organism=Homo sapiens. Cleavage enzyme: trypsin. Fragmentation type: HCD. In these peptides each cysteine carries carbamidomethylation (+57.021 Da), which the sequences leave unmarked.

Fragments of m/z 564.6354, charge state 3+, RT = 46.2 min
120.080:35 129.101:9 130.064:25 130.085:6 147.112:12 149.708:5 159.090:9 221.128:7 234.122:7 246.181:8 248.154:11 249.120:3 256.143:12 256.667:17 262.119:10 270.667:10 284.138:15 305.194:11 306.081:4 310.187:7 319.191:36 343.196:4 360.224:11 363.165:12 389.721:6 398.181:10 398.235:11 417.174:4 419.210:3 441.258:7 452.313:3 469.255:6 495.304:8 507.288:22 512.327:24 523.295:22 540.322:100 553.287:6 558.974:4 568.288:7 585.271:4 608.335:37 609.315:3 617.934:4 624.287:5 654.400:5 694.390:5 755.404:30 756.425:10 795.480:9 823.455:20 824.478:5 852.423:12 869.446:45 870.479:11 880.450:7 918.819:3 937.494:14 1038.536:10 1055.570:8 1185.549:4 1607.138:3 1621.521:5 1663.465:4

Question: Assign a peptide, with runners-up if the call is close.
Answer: QVRGVPWNFTFNVK, probability 0.99

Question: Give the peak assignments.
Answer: [(120.080, "immonium F"), (129.101, "y1-H2O"), (130.085, "y1-NH3"), (147.112, "y1"), (159.090, "immonium W"), (221.128, "b4^2"), (234.122, "int. NF-CO"), (246.181, "y2"), (249.120, "int. FT"), (256.143, "int. PW-CO"), (262.119, "int. NF"), (270.667, "b5^2"), (284.138, "int. PW"), (310.187, "b6-H2O^2"), (319.191, "b6^2"), (343.196, "y3-NH3"), (360.224, "y3"), (363.165, "int. NFT"), (398.181, "int. PWN"), (441.258, "b4"), (469.255, "b8^2"), (507.288, "y4"), (512.327, "a5"), (523.295, "b5-NH3"), (540.322, "b5"), (608.335, "y5"), (755.404, "y6"), (823.455, "b7"), (852.423, "y7-NH3"), (869.446, "y7"), (937.494, "b8")]

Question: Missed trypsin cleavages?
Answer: 1 altogether: after R3.